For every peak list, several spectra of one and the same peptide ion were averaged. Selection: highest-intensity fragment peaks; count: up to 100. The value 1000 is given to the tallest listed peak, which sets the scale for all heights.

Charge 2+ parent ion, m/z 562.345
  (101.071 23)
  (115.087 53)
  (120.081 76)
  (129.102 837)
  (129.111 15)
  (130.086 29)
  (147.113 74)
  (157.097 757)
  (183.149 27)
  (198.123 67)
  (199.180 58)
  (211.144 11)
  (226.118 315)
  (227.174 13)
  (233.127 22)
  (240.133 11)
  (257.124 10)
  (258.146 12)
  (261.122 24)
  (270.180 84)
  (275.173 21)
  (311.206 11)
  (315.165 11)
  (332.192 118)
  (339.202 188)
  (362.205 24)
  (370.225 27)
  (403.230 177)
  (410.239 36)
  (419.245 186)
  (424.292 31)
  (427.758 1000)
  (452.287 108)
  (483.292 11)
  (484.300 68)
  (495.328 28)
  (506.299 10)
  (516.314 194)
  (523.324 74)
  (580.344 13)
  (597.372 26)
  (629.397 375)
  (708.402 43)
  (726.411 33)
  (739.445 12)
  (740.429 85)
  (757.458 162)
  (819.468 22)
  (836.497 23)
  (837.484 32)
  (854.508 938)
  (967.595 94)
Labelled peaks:
* 147.113 = y1
* 275.173 = y2
* 332.192 = y3
* 403.230 = y4
* 516.314 = y5
* 629.397 = y6
* 757.458 = y7
* 854.508 = y8
* 427.758 = y8^2+
* 967.595 = y9
* 484.300 = y9^2+
* 157.097 = b1
* 270.180 = b2
* 130.086 = y1-NH3
* 258.146 = y2-NH3
* 315.165 = y3-NH3
* 740.429 = y7-NH3
* 837.484 = y8-NH3
* 419.245 = y8-NH3^2+
* 129.102 = a1
* 183.149 = int(LP-CO)
* 198.123 = int(PQ-CO)
* 199.180 = int(LL-CO)
* 211.144 = int(LP)
* 226.118 = int(PQ)
* 227.174 = int(LL)
* 257.124 = int(AGQ)
* 339.202 = int(LPQ)
* 452.287 = int(LPQL)
* 523.324 = int(PQLLA)
* 580.344 = int(PQLLAG)
* 101.071 = imm(Q)
Candidate peptides:
1. (+43.01)-ILPQLLAGQK: secure
Order not fixed by the main ion series: none

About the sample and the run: The sample material stems from Escherichia coli. The peptide ions were fragmented by HCD.